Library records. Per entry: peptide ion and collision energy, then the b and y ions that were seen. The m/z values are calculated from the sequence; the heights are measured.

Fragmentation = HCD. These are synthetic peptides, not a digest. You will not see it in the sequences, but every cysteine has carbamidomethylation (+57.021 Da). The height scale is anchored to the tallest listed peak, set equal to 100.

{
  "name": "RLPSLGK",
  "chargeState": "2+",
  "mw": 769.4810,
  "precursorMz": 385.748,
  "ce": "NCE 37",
  "masses": [454.277,204.134,270.192,147.113,624.383,567.361,317.218,501.303,404.250,367.245,227.642],
  "heights": [100,50,40,36,17,14,6,5,4,1,1],
  "ion": ["b4","y2","b2","y1","b6","b5","y3","y5","y4","b3","b4^2+"]
}

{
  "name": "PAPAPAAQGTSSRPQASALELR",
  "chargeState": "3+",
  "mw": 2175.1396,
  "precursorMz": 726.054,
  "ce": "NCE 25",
  "masses": [920.487,1004.532,169.097,337.187,736.894,800.924,836.442,956.006,288.203,266.150,871.961,1040.051,944.979,708.384,657.860,175.119,576.314,984.547,704.373,505.277,709.363,434.240,596.807,570.828,492.777,823.916],
  "heights": [100,64,56,39,16,14,13,12,12,12,7,5,4,4,3,2,2,2,2,2,1,1,1,1,1,1],
  "ion": ["y18^2+","y20^2+","b2","b4","y14^2+","y15^2+","y16^2+","y19^2+","y2","b3","y17^2+","y21^2+","b20^2+","y13^2+","y12^2+","y1","b7","y9","b8","b6","b15^2+","b5","b13^2+","y10^2+","y9^2+","b18^2+"]
}

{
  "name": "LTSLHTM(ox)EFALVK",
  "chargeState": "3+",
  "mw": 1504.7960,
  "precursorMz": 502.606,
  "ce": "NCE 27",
  "masses": [696.863,646.339,215.139,546.281,147.113,602.823,954.496,246.181,1147.545,853.449,706.413,577.371,574.276,1091.555,430.302,359.265,477.752,552.314,1260.629],
  "heights": [100,84,19,18,9,8,7,5,3,3,2,2,2,2,2,1,1,1,1],
  "ion": ["y12^2+","y11^2+","b2","y9^2+","y1","y10^2+","y8","y2","b10","y7","y6","y5","b10^2+","y9","y4","y3","y8^2+","b5","b11"]
}

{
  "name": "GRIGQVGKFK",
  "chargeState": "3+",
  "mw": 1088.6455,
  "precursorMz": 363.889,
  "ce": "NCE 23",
  "masses": [479.298,512.294,578.366,384.235,294.181,256.651,289.687,240.152,214.130,422.276,611.362,327.214,472.277,147.113,668.384,306.185,438.769,382.227,516.819],
  "heights": [100,82,36,18,17,15,13,11,9,7,6,6,6,5,5,4,3,2,2],
  "ion": ["y4","b5","y5","b4","y2","b5^2+","y5^2+","y4^2+","b2","y3","b6","b3","b9^2+","y1","b7","b6^2+","y8^2+","y7^2+","y9^2+"]
}

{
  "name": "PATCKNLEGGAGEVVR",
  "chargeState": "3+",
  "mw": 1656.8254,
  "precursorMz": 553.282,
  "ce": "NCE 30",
  "masses": [744.400,745.375,559.320,780.894,873.442,169.097,687.378,630.357,373.256,614.836,175.119,694.851,457.724,1100.569,986.527,558.270,270.145,393.202,336.660,502.298,672.313,430.175,785.397,914.440,274.187,486.234,315.682,643.296,372.704,1228.664],
  "heights": [100,60,43,35,32,30,20,14,14,13,13,12,11,10,10,10,9,8,6,6,6,5,5,5,5,5,4,3,2,2],
  "ion": ["y8","y14^2+","y5","y15^2+","y9","b2","y7","y6","y3","y12^2+","y1","y13^2+","b8^2+","y11","y10","b5","b3","b7^2+","b6^2+","y4","b6","b4","b7","b8","y2","b9^2+","y6^2+","b13^2+","y8^2+","y12"]
}

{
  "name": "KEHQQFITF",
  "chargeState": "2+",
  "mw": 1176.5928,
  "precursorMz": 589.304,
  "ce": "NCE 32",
  "masses": [267.134,798.389,399.698,911.473,166.086,456.240,651.321,326.164,506.764,395.204,523.262,1012.521,783.404,258.145],
  "heights": [100,62,61,54,46,28,19,15,15,11,10,7,5,4],
  "ion": ["y2","b6","b6^2+","b7","y1","b7^2+","b5","b5^2+","b8^2+","b3","b4","b8","y6","b2"]
}

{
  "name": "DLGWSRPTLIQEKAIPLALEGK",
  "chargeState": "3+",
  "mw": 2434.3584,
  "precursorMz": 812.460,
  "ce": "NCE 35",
  "masses": [727.435,798.431,204.134,1139.621,1026.537,911.556,333.177,147.113,517.298,1396.722,840.519,229.118,446.261,1267.679,715.352,1039.651,854.973,1168.694,995.560,913.453,286.140,1104.131,570.314,630.382,903.499,960.041,698.865,520.329,559.251],
  "heights": [100,51,44,35,32,25,21,19,19,16,15,15,15,14,14,12,9,9,9,8,8,7,5,5,4,4,3,3,3],
  "ion": ["y7","b14^2+","y2","b10","b9","y9","y3","y1","y5","b12","y8","b2","y4","b11","b6","y10","b15^2+","y11","b18^2+","b8","b3","y20^2+","b10^2+","y6","b16^2+","b17^2+","b12^2+","y10^2+","b5"]
}

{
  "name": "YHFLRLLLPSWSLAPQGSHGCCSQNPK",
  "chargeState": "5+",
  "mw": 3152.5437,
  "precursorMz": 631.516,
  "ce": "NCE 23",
  "masses": [728.806,486.207,757.419,764.325,509.886,813.961,849.480,620.864,1056.635,566.656,820.867,713.903,528.821,505.282,616.251,864.383,476.271,301.130,943.551,244.166,754.404,147.113,680.280,717.383,542.977,735.397,573.299,547.580,414.245],
  "heights": [100,42,21,18,7,7,6,6,5,4,4,4,3,3,2,2,2,2,2,2,1,1,1,1,1,1,1,1,1],
  "ion": ["y13^2+","y13^3+","b12^2+","y14^2+","y14^3+","b13^2+","b14^2+","b10^2+","b8","b14^3+","y15^2+","b11^2+","b8^2+","b12^3+","y11^2+","y16^2+","b11^3+","b2","b7","y2","b20^3+","y1","y12^2+","b5","b13^3+","b19^3+","y5","y15^3+","b10^3+"]
}

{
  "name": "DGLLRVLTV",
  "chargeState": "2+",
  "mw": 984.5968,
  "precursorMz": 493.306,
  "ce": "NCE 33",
  "masses": [700.472,767.477,219.134,654.393,118.086,555.325,587.388,868.525,286.140,813.556,173.056,278.166,327.700,870.577,399.224,434.766,332.218],
  "heights": [100,77,73,48,36,36,35,31,19,14,11,5,3,3,2,2,1],
  "ion": ["y6","b7","y2","b6","y1","b5","y5","b8","b3","y7","b2","b5^2+","b6^2+","y8","b4","b8^2+","y3"]
}

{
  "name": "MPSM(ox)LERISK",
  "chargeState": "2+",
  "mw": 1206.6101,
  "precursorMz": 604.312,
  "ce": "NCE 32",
  "masses": [538.792,979.524,147.113,745.457,1076.577,234.145,490.266,632.373,229.101,892.492,1061.512,316.133,861.396,503.330,531.260,463.168,347.229,446.750],
  "heights": [100,29,26,18,16,15,15,11,9,8,7,6,6,5,4,4,3,3],
  "ion": ["y9^2+","y8","y1","y6","y9","y2","y8^2+","y5","b2","y7","b9","b3","b7","y4","b9^2+","b4","y3","y7^2+"]
}

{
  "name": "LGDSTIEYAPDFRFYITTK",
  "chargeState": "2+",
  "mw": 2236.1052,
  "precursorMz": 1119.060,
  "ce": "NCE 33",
  "masses": [1287.673,1075.594,1358.710,1521.774,349.208,1650.816,286.140,474.219,248.160,976.494,462.292,147.113,716.346,373.172,587.304,950.447,882.454,879.409,1763.900,928.525,1062.518,825.912,625.356,761.390,932.978,1190.620,772.424,171.113,1034.007,1162.526,644.340,944.959,1888.912,679.859,1465.696,888.417,1864.948,1309.595],
  "heights": [100,74,55,35,35,25,20,20,19,15,11,9,9,8,8,8,8,7,7,7,6,6,5,5,5,5,5,4,3,2,2,2,1,1,1,1,1,1],
  "ion": ["y10","y8","y11","y12","y3","y13","b3","b5","y2","y16^2+","y4","y1","b7","b4","b6","b9","y14^2+","b8","y14","y7","y18^2+","y13^2+","y5","y12^2+","y15^2+","y9","y6","b2","y17^2+","b11","y10^2+","b16^2+","b16","y11^2+","b13","b15^2+","y15","b12"]
}

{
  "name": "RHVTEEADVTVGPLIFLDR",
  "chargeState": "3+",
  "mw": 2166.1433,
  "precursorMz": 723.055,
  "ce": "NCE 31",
  "masses": [930.541,469.720,873.519,938.433,175.119,569.778,550.298,663.382,1037.501,437.263,1029.609,1130.657,519.254,647.823,776.466,823.406,1138.549,623.326,1237.617,412.206,1294.639,615.366,752.369],
  "heights": [100,59,58,51,33,33,28,24,23,19,17,13,13,9,9,9,9,9,8,7,6,6,6],
  "ion": ["y8","b8^2+","y7","b8","y1","b10^2+","y4","y5","b9","y7^2+","y9","y10","b9^2+","b12^2+","y6","b7","b10","b5","b11","b7^2+","b12","y11^2+","b6"]
}

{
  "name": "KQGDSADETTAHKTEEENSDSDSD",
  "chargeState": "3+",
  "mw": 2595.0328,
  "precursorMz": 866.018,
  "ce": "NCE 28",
  "masses": [221.077,1087.459,986.430,1188.489,929.409,864.887,685.321,1130.975,1170.447,1029.946,1234.476,702.305,429.209,423.136,800.366,1104.480,1084.423,538.163,735.845,625.195,831.348,947.875,739.238,336.104,257.161,621.273,134.045],
  "heights": [100,96,61,60,58,57,43,39,39,39,30,27,25,25,23,21,19,19,18,18,18,17,14,14,13,13,11],
  "ion": ["y2","b20^2+","b18^2+","b22^2+","b17^2+","b16^2+","b13^2+","b21^2+","y22^2+","b19^2+","y23^2+","b7","b4","y4","b15^2+","b11","y20^2+","y5","b14^2+","y6","b8","y17^2+","y7","y3","b2","b12^2+","y1"]
}